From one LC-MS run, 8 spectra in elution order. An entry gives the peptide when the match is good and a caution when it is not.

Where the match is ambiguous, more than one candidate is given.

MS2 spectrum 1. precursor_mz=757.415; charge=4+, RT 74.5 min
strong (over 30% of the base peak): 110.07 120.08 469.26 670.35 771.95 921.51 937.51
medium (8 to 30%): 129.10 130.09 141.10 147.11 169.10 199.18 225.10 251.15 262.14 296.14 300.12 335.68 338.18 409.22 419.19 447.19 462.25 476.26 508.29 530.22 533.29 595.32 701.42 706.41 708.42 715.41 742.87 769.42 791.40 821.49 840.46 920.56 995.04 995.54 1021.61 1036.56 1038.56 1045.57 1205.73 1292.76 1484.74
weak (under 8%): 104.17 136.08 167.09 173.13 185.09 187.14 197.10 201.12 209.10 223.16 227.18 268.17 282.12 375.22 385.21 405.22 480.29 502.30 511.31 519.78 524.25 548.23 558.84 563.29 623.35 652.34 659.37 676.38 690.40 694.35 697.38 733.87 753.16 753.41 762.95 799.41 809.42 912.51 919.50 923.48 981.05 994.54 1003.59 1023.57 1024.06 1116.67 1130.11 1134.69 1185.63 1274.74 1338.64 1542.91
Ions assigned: 110.07 [immonium H]; 120.08 [immonium F]; 129.10 [y1-H2O+]; 130.09 [y1-NH3+]; 141.10 [PA-CO internal]; 147.11 [y1+]; 169.10 [PA internal]; 173.13 [LS-CO internal]; 185.09 [PS internal]; 197.10 [SH-CO internal]; 199.18 [a2+]; 201.12 [LS internal]; 209.10 [HA internal]; 223.16 [HL-CO internal]; 225.10 [SH internal]; 227.18 [b2+]; 251.15 [HL internal]; 262.14 [y2+]; 268.17 [PAV internal]; 296.14 [ASH internal]; 300.12 [PSD internal]; 335.68 [y6++]; 338.18 [SHL internal]; 375.22 [y3+]; 385.21 [y7++]; 405.22 [PAVH internal]; 409.22 [LASH internal]; 447.19 [PSDF internal]; 462.25 [y4+]; 469.26 [y9++]; 476.26 [PAVHA internal]; 480.29 [a4+]; 502.30 [b9-H2O++]; 508.29 [b4+]; 511.31 [b9++]; 519.78 [y10++]; 533.29 [y5+]; 548.23 [PSDFT internal]; 558.84 [b10-H2O++]; 563.29 [PAVHAS internal]; 595.32 [b5+]; 652.34 [y6-H2O+]; 670.35 [y6+]; 690.40 [b6-H2O+]; 694.35 [y13++]; 697.38 [b19+++]; 706.41 [b13-H2O++]; 715.41 [b13++]; 733.87 [y14-H2O++]; 742.87 [y14++]; 753.16 [prec-NH3++++]; 753.41 [b21+++]; 762.95 [b14-H2O++]; 769.42 [y7+]; 771.95 [b14++]; 799.41 [y15++]; 821.49 [b7+]; 840.46 [y8+]; 912.51 [b17-H2O++]; 919.50 [y9-H2O+]; 920.56 [b8+]; 921.51 [b17++]; 937.51 [y9+]; 995.04 [b18++]; 995.54 [b18++ isotope]; 1003.59 [b9-H2O+]; 1021.61 [b9+]; 1036.56 [b19-H2O++]; 1038.56 [y10+]; 1045.57 [b19++]; 1116.67 [b10-H2O+]; 1134.69 [b10+]; 1185.63 [y11+]; 1205.73 [b11+]; 1274.74 [b12-H2O+]; 1292.76 [b12+]; 1484.74 [y14+]; 1542.91 [b14+]
Proposed peptide: LLSH[+57.0215]SLLVTLASHLPSDFTPAVHASLDK, low; else [+57.0215]-LLSHSLLVTLASHLPSDFTPAVHASLDK, very low

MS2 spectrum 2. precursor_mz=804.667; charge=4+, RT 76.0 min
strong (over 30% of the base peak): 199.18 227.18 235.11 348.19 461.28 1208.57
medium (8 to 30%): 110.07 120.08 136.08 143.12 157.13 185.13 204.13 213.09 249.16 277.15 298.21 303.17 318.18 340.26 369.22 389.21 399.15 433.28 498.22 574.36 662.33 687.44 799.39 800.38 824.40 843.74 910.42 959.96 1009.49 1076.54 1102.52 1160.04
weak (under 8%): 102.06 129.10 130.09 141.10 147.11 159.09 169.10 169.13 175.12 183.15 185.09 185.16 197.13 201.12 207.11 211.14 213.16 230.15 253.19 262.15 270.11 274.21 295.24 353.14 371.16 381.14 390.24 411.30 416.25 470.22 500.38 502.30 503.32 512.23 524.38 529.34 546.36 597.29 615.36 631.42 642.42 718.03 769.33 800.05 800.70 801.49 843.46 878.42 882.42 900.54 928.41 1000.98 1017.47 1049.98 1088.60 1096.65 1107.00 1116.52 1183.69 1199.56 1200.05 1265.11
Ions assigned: -
Proposed peptide: unknown

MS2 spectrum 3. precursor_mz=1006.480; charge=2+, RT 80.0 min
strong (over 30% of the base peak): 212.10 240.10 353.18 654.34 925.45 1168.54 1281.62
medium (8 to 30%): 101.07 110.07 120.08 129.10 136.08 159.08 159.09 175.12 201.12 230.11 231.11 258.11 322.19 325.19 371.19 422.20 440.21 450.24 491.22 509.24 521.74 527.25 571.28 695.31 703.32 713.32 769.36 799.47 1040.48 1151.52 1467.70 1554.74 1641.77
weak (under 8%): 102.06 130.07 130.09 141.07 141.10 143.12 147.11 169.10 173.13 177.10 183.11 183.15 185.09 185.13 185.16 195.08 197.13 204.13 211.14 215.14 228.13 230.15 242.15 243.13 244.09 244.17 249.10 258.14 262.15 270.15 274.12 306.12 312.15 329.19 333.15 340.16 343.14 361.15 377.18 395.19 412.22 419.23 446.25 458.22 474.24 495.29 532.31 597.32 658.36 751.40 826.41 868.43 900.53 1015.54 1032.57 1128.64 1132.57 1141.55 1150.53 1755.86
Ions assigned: 101.07 [immonium Q]; 120.08 [immonium F]; 159.08 [a1+]; 159.09 [immonium W]; 173.13 [LS-CO internal]; 175.12 [y1+]; 183.11 [LS-H2O internal]; 185.13 [AL internal]; 201.12 [LS internal]; 230.11 [a2+]; 240.10 [b2-H2O+]; 242.15 [LQ internal]; 244.09 [QD internal]; 258.11 [b2+]; 274.12 [SW internal]; 322.19 [y2+]; 333.15 [GFQ internal]; 353.18 [b3-H2O+]; 361.15 [SSW internal]; 371.19 [b3+]; 440.21 [b4-H2O+]; 450.24 [y3+]; 458.22 [b4+]; 527.25 [b5-H2O+]; 597.32 [y4+]; 654.34 [y5+]; 769.36 [y6+]; 826.41 [b7-H2O+]; 868.43 [y7+]; 925.45 [y8+]; 1040.48 [y9+]; 1150.53 [y10-H2O+]; 1151.52 [y10-NH3+]; 1168.54 [y10+]; 1281.62 [y11+]; 1467.70 [y12+]; 1554.74 [y13+]; 1641.77 [y14+]
Proposed peptide: E[+57.0215]ALSSWLQDGVDGFQFR, low; else [+57.0215]-EALSSWLQDGVDGFQFR, very low

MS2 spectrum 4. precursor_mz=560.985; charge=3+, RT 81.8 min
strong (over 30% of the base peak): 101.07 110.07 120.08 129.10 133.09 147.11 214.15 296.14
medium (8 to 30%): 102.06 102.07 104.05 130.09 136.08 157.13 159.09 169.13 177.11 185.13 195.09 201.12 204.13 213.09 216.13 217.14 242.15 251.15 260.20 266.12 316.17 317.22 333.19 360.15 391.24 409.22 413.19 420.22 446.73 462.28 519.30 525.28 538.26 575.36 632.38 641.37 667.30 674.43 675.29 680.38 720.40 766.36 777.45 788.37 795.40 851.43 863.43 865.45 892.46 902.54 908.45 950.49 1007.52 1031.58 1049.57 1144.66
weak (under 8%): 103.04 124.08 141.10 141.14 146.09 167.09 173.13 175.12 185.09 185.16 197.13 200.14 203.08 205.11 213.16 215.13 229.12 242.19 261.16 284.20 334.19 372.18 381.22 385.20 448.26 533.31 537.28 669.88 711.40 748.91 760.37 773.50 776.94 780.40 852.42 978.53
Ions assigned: 101.07 [a1+]; 102.06 [immonium E]; 104.05 [immonium M]; 110.07 [immonium H]; 129.10 [y1-H2O+]; 130.09 [y1-NH3+]; 147.11 [y1+]; 214.15 [a2+]; 242.15 [b2+]; 242.19 [y2-H2O+]; 260.20 [y2+]; 284.20 [VLA internal]; 296.14 [TGH internal]; 316.17 [LAM internal]; 372.18 [LEE internal]; 391.24 [y3+]; 409.22 [LTGH internal]; 462.28 [y4+]; 537.28 [b5+]; 575.36 [y5+]; 641.37 [y11++]; 669.88 [y12++]; 674.43 [y6+]; 711.40 [y13-H2O++]; 720.40 [y13++]; 773.50 [y7+]; 776.94 [y14++]; 902.54 [y8+]; 908.45 [b8+]; 1007.52 [b9+]; 1031.58 [y9+]; 1144.66 [y10+]
Proposed peptide: [+57.0215]-ALTGHLEEVVLAMLK, high
Matched intensity: 48%
Cleavages seen: 14 of 14
Stretches of unproven order: none

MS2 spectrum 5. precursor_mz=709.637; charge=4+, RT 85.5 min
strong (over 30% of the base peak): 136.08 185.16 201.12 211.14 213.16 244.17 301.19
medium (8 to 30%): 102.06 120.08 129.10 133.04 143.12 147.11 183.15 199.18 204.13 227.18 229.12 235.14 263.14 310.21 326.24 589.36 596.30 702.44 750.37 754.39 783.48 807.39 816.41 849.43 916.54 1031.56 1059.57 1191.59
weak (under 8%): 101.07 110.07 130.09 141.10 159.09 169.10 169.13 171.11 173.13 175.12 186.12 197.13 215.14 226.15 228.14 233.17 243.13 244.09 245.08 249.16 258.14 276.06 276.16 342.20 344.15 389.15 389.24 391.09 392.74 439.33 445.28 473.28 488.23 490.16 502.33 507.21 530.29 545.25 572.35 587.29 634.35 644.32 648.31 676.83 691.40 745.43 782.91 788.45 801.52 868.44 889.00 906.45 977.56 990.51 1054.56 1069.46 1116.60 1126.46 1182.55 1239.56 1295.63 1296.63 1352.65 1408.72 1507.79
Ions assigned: -
Proposed peptide: none found

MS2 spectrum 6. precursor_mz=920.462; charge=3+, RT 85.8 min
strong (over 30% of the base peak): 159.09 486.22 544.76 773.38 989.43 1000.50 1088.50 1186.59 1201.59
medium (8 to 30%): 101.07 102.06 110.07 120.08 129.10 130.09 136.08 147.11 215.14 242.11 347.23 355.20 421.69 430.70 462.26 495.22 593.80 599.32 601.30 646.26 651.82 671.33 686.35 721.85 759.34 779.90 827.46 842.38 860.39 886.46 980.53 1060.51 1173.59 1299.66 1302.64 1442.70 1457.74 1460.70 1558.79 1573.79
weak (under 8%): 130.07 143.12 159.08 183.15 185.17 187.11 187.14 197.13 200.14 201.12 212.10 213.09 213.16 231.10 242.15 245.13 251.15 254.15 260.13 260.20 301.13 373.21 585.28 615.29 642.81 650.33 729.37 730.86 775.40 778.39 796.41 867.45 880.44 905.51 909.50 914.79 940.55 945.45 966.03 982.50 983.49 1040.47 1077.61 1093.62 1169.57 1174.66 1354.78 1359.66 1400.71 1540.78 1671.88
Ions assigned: 102.06 [immonium E]; 110.07 [immonium H]; 129.10 [y1-H2O+]; 130.09 [y1-NH3+]; 147.11 [y1+]; 159.08 [TG internal]; 159.09 [immonium W]; 185.17 [VI-CO internal]; 187.14 [LT-CO internal]; 197.13 [LT-H2O internal]; 201.12 [LS internal]; 213.09 [TE-H2O internal]; 213.16 [VI internal]; 215.14 [LT internal]; 231.10 [TE internal]; 242.11 [TGT-H2O internal]; 260.13 [TGT internal]; 260.20 [y2+]; 301.13 [WN internal]; 347.23 [y3+]; 373.21 [ITGT internal]; 421.69 [b7-H2O++]; 430.70 [b7++]; 462.26 [y4+]; 486.22 [b8-H2O++]; 495.22 [b8++]; 544.76 [b9++]; 585.28 [y10-NH3++]; 593.80 [y10++]; 599.32 [y5+]; 601.30 [b10++]; 642.81 [b11-H2O++]; 646.26 [b5+]; 650.33 [y11++]; 651.82 [b11++]; 671.33 [b12-H2O++]; 686.35 [y6+]; 721.85 [b13-H2O++]; 729.37 [y13++]; 730.86 [b13++]; 759.34 [b6+]; 773.38 [y7+]; 778.39 [b14-H2O++]; 779.90 [y14++]; 842.38 [b7-H2O+]; 860.39 [b7+]; 880.44 [b15++]; 886.46 [y8+]; 914.79 [prec-NH3+++]; 982.50 [y9-H2O+]; 989.43 [b8+]; 1000.50 [y9+]; 1060.51 [a9+]; 1088.50 [b9+]; 1173.59 [a10+]; 1186.59 [y10+]; 1201.59 [b10+]; 1299.66 [y11+]; 1302.64 [b11+]; 1359.66 [b12+]; 1400.71 [y12+]; 1442.70 [b13-H2O+]; 1457.74 [y13+]; 1460.70 [b13+]; 1540.78 [y14-H2O+]; 1558.79 [y14+]; 1573.79 [b14+]; 1671.88 [y15+]
Proposed peptide: ARDM[+57.0215]DLTEVITGTLWNLSSHDSIK, very low; else ARDMD[+57.0215]LTEVITGTLWNLSSHDSIK, very low; else ARD[+57.0215]MDLTEVITGTLWNLSSHDSIK, very low

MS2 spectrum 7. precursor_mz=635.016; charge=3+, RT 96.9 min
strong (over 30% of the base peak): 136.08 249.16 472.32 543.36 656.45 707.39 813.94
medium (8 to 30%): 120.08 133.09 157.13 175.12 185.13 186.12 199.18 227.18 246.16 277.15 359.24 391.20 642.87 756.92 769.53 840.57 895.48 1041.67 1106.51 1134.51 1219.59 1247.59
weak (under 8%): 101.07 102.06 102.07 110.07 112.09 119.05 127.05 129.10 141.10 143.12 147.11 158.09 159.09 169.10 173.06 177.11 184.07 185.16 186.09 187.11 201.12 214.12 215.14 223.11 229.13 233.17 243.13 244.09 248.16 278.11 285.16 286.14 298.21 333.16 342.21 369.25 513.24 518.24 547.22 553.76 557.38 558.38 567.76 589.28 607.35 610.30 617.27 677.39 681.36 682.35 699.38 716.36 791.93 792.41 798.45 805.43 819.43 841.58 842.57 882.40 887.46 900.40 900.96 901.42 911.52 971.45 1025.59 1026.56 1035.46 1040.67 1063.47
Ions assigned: -
Proposed peptide: not identified

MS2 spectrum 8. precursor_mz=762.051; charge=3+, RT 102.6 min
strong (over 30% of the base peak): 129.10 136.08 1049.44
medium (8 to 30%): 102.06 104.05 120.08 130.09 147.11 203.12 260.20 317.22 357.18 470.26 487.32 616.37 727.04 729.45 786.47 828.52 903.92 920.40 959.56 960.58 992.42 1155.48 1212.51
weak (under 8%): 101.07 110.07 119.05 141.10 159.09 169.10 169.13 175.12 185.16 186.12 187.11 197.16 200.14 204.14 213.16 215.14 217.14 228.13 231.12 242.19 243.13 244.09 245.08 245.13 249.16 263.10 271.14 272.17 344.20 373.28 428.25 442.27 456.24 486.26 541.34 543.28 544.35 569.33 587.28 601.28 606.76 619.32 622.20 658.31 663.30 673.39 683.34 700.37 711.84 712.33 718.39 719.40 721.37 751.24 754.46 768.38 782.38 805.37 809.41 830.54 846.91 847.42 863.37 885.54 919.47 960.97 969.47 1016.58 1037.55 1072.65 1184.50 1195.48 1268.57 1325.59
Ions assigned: 102.06 [immonium E]; 104.05 [immonium M]; 120.08 [immonium F]; 129.10 [y1-H2O+]; 130.09 [y1-NH3+]; 136.08 [immonium Y]; 141.10 [b2-H2O++]; 147.11 [y1+]; 185.16 [VI-CO internal]; 186.12 [b1+]; 200.14 [NI-CO internal]; 203.12 [MV-CO internal]; 213.16 [VI internal]; 215.14 [LE-CO internal]; 217.14 [IM-CO internal]; 228.13 [NI internal]; 231.12 [MV internal]; 242.19 [y2-H2O+]; 243.13 [LE internal]; 244.09 [EN internal]; 245.08 [ED internal]; 245.13 [IM internal]; 260.20 [y2+]; 263.10 [DF internal]; 344.20 [IMV internal]; 357.18 [IEN internal]; 373.28 [y3+]; 428.25 [b3+]; 470.26 [IENI internal]; 487.32 [y4+]; 543.28 [b4+]; 606.76 [b9++]; 616.37 [y5+]; 658.31 [b5+]; 663.30 [b10++]; 729.45 [y6+]; 805.37 [b6+]; 828.52 [y7+]; 920.40 [b7+]; 959.56 [y8+]; 1049.44 [b8+]; 1072.65 [y9+]; 1195.48 [b9-NH3+]; 1212.51 [b9+]; 1325.59 [b10+]
Proposed peptide: [+57.0215]-KLEDDFDEYIMVIENIIK, low; else K[+57.0215]LEDDFDEYIMVIENIIK, very low; else KLE[+57.0215]DDFDEYIMVIENIIK, very low

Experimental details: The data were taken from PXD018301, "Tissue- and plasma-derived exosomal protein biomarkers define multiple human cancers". The study's record names Homo sapiens and Mus musculus. Sample conditions: strain: 4T1 (breast cancer cell line); material: exosomes from cell culture supernatant; extract: sequential ultracentrifugation, tryptic digest. Protease used: trypsin. Fragmentation method: HCD.